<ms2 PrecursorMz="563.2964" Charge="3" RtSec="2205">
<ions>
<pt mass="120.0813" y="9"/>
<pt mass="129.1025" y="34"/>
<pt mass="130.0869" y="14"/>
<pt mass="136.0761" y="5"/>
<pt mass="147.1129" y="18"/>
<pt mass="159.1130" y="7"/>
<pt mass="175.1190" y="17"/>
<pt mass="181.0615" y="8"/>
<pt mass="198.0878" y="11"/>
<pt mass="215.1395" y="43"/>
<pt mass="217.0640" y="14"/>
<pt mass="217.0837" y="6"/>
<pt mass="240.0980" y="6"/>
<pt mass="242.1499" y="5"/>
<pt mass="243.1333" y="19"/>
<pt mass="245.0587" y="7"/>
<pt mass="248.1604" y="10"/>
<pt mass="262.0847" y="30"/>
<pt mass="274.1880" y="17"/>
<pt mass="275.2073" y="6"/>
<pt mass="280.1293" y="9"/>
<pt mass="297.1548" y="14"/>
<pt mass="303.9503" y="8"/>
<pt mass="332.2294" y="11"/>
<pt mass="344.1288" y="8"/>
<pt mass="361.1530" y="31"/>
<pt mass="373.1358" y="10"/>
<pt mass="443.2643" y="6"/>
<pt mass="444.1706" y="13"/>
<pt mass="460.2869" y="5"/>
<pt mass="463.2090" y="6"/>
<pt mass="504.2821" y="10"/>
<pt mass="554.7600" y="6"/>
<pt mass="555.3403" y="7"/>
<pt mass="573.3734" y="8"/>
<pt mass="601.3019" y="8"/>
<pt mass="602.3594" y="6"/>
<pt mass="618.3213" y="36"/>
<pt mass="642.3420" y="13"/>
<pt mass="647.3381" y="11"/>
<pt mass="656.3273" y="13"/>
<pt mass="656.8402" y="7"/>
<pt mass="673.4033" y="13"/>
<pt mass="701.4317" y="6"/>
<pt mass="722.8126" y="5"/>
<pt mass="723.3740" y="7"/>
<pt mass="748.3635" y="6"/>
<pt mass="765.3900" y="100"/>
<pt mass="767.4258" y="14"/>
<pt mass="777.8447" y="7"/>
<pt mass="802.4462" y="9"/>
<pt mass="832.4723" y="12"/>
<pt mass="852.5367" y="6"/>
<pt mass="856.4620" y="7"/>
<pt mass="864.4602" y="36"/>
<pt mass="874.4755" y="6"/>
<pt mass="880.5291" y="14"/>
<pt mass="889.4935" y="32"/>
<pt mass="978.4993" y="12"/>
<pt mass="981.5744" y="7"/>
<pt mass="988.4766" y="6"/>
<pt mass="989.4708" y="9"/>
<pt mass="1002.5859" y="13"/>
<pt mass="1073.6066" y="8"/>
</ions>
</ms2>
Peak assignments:
y1+	147.1129
y2+	332.2294
y3+	460.2869
y4+	573.3734
y5+	701.4317
y6+	832.4723
y7+	889.4935
y8+	1002.5859
y9+	1073.6066
y12++	723.3740
b2+	243.1333
y1-H2O+	129.1025
y1-NH3+	130.0869
y3-NH3+	443.2643
a2+	215.1395
internal ALG	242.1499
internal DEQ	373.1358
internal DEQA	444.1706
ID: IEDEQALGMQLQK[+57.0215]K
ID confidence: 0.75
Measured neutral mass: 1686.867 Da

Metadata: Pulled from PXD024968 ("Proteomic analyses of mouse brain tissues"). The sample originates from Mus musculus. Digested with trypsin. Run on Q Exactive HF, fragmented with HCD.